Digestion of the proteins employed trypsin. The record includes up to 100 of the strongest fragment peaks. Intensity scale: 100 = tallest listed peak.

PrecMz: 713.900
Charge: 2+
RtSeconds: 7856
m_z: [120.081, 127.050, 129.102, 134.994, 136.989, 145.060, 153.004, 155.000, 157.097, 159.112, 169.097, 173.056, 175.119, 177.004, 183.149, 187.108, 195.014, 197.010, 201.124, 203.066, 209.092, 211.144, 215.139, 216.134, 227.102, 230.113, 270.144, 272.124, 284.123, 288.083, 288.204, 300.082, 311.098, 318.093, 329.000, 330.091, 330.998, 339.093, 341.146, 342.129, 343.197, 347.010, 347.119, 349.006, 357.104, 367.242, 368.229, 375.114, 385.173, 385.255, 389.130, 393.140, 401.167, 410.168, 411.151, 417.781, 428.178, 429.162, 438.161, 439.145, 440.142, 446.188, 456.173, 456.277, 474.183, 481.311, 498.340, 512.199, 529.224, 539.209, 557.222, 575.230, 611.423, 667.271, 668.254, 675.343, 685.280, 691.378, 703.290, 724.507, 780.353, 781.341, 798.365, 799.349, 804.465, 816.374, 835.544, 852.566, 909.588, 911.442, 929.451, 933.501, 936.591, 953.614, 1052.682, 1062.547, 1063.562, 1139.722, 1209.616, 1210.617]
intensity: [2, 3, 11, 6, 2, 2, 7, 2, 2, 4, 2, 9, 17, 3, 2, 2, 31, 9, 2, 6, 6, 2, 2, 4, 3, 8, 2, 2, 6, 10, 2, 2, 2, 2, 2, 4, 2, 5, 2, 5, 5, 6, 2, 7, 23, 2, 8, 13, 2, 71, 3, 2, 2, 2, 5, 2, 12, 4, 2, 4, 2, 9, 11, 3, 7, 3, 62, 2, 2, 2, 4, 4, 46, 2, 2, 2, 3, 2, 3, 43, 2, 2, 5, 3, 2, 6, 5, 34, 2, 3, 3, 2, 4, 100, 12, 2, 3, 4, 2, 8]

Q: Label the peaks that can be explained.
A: 175.119 [y1 +R] | 288.204 [y2 +I] | 385.255 [y3 +P] | 498.340 [y4 +L] | 611.423 [y5 +I] | 724.507 [y6 +L] | 852.566 [y7 +Q] | 953.614 [y8 +T] | 1052.682 [y9 +V] | 1139.722 [y10 +S] | 173.056 [b2 +GD] | 288.083 [b3 +D] | 375.114 [b4 +S] | 474.183 [b5 +V] | 575.230 [b6 +T] | 703.290 [b7 +Q] | 816.374 [b8 +L] | 929.451 [b9 +I] | 367.242 [y3-H2O] | 368.229 [y3-NH3] | 481.311 [y4-NH3] | 835.544 [y7-NH3] | 936.591 [y8-NH3] | 357.104 [b4-H2O] | 456.173 [b5-H2O] | 557.222 [b6-H2O] | 685.280 [b7-H2O] | 798.365 [b8-H2O] | 799.349 [b8-NH3] | 911.442 [b9-H2O] | 145.060 [a2] | 347.119 [a4] | 446.188 [a5] | 159.112 [SV-CO internal] | 169.097 [SV-H2O internal] | 183.149 [LP-CO internal] | 187.108 [SV internal] | 201.124 [VT internal] | 203.066 [DS internal] | 211.144 [LP internal] | 230.113 [TQ internal] | 300.082 [DDS-H2O internal] | 318.093 [DDS internal] | 343.197 [TQL internal]

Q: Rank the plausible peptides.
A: GDDSVTQLILPIR
Posterior probability: 99%

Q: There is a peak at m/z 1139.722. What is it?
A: The peak at m/z 1139.722 is y10: the last 10 residues (SVTQLILPIR), charge 1+.

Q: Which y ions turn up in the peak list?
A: y1, y2, y3, y4, y5, y6, y7, y8, y9 and y10.